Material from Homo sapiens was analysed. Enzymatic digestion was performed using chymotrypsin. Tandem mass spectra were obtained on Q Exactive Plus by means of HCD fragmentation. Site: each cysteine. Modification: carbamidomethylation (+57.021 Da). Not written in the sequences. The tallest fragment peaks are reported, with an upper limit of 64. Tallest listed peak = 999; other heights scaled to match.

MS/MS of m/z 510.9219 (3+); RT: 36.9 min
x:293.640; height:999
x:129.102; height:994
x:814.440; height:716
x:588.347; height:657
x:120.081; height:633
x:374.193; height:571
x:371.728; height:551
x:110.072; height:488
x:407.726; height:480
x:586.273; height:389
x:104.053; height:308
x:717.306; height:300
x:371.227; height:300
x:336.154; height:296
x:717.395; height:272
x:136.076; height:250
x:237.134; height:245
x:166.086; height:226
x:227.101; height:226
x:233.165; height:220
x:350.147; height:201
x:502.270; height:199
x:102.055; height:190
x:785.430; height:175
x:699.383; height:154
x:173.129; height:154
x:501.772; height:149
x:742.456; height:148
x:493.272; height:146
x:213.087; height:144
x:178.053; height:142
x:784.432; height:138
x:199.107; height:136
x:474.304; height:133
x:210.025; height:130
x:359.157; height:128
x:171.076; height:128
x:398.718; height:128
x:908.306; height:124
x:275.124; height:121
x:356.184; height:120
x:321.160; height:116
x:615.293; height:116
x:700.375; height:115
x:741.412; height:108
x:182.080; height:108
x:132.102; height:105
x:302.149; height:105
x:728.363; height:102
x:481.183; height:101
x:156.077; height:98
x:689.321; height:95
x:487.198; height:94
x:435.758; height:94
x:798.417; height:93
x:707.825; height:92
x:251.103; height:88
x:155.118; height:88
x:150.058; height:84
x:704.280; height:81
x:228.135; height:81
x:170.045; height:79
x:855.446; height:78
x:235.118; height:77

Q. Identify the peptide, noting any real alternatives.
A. VHHPDMPENSRVL [near certain]

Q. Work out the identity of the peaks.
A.
132.10 → y1
474.30 → y4
588.35 → y5
717.40 → y6
814.44 → y7
407.73 → y7++
237.13 → b2
374.19 → b3
586.27 → b5
293.64 → b5++
717.31 → b6
359.16 → b6++
699.38 → y6-H2O
398.72 → y7-H2O++
707.83 → y12-NH3++
356.18 → b3-H2O
689.32 → a6
199.11 → int(PE-CO)
213.09 → int(PD)
227.10 → int(PE)
235.12 → int(HP)
275.12 → int(HH)
350.15 → int(HPD)
481.18 → int(HPDM)
102.06 → imm. E
104.05 → imm. M
110.07 → imm. H